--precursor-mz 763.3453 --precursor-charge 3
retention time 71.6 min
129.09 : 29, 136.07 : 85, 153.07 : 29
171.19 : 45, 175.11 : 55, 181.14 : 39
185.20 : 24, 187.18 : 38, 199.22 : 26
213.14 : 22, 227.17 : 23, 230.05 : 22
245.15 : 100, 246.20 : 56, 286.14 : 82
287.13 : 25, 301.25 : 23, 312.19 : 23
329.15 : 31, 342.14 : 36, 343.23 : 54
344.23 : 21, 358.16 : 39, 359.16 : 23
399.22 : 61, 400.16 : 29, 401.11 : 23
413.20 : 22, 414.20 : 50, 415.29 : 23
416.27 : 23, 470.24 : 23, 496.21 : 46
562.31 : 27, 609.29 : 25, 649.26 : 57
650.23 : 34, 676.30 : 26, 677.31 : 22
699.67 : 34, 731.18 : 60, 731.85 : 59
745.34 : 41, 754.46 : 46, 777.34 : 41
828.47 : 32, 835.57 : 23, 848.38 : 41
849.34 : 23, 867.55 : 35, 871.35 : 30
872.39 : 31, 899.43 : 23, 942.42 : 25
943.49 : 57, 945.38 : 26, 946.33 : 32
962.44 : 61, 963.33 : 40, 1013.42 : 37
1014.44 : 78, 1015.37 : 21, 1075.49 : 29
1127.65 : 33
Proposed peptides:
  LGDNAN[Deamidated]DVYSYLNAQSYSHR - 0.15
  LGDN[Deamidated]ANDVYSYLNAQSYSHR - 0.15
  LGDNANDVYSYLN[Deamidated]AQSYSHR - 0.10
The peaks do not settle the modification site.
Neutral mass: 2287.014 Da
What each peak is (top candidate): 136.07 (immonium Y) | 153.07 (b2-H2O) | 171.19 (b2) | 175.11 (y1) | 286.14 (b3) | 312.19 (y2) | 399.22 (y3) | 562.31 (y4) | 649.26 (y5) | 745.34 (y12^2+) | 777.34 (y6) | 848.38 (y7) | 849.34 (y7 isotope) | 946.33 (b9-NH3) | 962.44 (y8) | 1075.49 (y9)

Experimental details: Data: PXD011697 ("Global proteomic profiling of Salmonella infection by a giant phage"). Sample origin: Salmonella phage SPN3US. The sample: material: cells; medium: M9CA medium with glucose. The proteins had been digested by trypsin. Note that the instrument was Orbitrap Fusion Lumos. Expect fragment mass errors of up to 0.5 m/z.